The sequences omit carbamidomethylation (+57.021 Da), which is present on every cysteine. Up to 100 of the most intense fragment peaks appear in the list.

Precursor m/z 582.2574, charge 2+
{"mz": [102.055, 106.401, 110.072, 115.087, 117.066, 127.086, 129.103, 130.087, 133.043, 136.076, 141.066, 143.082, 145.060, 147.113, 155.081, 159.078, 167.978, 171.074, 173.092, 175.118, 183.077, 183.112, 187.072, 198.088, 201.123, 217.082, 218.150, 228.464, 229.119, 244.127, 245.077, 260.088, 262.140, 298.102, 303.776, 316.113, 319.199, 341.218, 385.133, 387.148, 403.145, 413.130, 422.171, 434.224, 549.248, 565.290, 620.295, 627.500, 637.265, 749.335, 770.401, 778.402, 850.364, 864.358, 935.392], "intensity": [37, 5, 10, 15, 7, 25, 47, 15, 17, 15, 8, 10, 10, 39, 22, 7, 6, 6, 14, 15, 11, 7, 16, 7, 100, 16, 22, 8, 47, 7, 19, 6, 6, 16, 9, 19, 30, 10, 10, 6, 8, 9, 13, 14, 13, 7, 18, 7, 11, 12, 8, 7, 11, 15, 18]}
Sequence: VEADEADDTAK (confidence 0.99)
Modified residues: none
Elemental formula: C46H74N12O23
Calculated monoisotopic mass: 1162.4990 Da
Precursor error: +1.1 ppm
Share of listed intensity explained: 55%
Cleavages seen: 9 of 10
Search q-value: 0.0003
Protein match: Heat shock protein 83 (Gp93, Q9VAY2)
Residues: 698-708
What each peak is:
201.123	a_2
229.119	b_2
129.103	y_1-H2O
147.113	y_1
102.055	E immonium
319.199	y_3
218.150	y_2
316.113	internal-EAD
935.392	y_9
620.295	y_6
298.102	internal-EAD-H2O
864.358	y_8
130.087	y_1-NH3
434.224	y_4
549.248	y_5
749.335	y_7
403.145	internal-ADDT
387.148	internal-ADEA

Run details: Sample from Drosophila melanogaster. Experimental condition: extract: affinity pull-down. Proteins were cut into peptides with trypsin. The fragmentation method was HCD, and the measurements were made on Q Exactive.